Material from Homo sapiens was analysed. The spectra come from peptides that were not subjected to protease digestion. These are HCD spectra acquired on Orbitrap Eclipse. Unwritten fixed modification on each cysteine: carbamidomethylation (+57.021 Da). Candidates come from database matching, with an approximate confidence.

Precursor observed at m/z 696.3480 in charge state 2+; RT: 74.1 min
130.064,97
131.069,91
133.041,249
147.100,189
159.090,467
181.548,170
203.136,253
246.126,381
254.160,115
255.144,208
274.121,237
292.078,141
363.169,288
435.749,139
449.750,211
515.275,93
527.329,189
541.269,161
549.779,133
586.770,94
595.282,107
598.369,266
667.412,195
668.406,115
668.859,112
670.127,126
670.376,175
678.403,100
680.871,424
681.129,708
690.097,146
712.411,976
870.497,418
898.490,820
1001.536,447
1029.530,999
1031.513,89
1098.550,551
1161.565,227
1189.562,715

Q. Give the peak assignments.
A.
203.136 → y2
363.169 → y3
527.329 → b5
598.369 → b6
712.411 → b7
898.490 → b8
449.750 → b8++
1029.530 → b9
515.275 → b9++
1189.562 → b10
595.282 → b10++
586.770 → b10-NH3++
870.497 → a8
1001.536 → a9
1161.565 → a10
246.126 → internal CL-CO
274.121 → internal CL
292.078 → internal MC
133.041 → imm C(cam)
159.090 → imm W

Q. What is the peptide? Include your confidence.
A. RGISLANWMCLA
Reliability: near certain, 99%
Other candidates: none in contention

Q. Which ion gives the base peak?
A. That's b9 at m/z 1029.530, in other words the first 9 residues (RGISLANWM), charge 1+.

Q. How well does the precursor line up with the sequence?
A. Calculated m/z 696.3498 implies an error of -2.5 ppm.

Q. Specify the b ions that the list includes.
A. b5, b6, b7, b8, b9 and b10.